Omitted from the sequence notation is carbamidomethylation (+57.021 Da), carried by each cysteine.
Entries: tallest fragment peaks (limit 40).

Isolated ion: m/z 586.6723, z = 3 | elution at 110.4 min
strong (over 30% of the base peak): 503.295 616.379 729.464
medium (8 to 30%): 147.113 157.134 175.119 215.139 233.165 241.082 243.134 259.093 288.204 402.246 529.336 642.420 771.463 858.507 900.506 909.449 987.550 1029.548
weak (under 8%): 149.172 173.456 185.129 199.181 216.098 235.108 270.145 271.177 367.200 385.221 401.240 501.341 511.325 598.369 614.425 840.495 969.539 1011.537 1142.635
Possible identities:
- KLSTVLEEEILTNIR (0.99)
PTMs: none; Formula: C77H136N20O26; Calculated mass: 1756.9935 Da; Precursor mass error: +0.9 ppm; Intensity explained: 84%; Bond coverage: 10 of 14; Precursor neutral mass: 1756.995 Da; Residues whose order the peaks leave open: K1-V5
Peak labels:
175.119 y1
215.139 int. LT
216.098 int. TN
241.082 int. EE-18
243.134 int. LE
259.093 int. EE
271.177 y2-17
288.204 y2
385.221 y3-17
401.240 int. LSTV
402.246 y3
501.341 a5
503.295 y4
511.325 b5-18
529.336 b5
598.369 y5-18
614.425 a6
616.379 y5
642.420 b6
729.464 y6
771.463 b7
840.495 y7-18
858.507 y7
900.506 b8
969.539 y8-18
987.550 y8
1011.537 b9-18
1029.548 b9
1142.635 b10

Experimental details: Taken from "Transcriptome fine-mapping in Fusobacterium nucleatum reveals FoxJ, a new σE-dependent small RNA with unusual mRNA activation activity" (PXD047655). The origin of the sample is Fusobacterium nucleatum subsp. nucleatum ATCC 23726. Sample conditions: strain: ATCC 23726; material: cells; genome: NZ_CP028109.1. Digested with trypsin. Spectra were acquired by HCD fragmentation; the instrument was Orbitrap Fusion.